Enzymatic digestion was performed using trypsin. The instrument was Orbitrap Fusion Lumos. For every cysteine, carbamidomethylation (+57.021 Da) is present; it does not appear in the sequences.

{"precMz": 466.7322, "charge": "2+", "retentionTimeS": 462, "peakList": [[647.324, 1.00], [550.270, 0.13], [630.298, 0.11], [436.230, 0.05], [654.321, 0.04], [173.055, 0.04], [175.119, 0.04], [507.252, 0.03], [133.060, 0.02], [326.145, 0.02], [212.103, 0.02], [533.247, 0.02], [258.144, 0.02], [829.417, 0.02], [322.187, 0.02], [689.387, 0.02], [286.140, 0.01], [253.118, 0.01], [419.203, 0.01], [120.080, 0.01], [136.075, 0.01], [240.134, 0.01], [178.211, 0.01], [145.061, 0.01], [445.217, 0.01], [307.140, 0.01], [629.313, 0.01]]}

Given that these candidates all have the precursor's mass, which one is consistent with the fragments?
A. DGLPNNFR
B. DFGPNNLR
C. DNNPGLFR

It's A: DGLPNNFR.

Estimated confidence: 99%
Assigned peaks:
imm. F	120.080
a2	145.061
b2	173.055
y1	175.119
internal-PN	212.103
a3	258.144
b3	286.140
y2	322.187
internal-PNN	326.145
y3-NH3	419.203
y3	436.230
y4-NH3	533.247
y4	550.270
y5-NH3	630.298
y5	647.324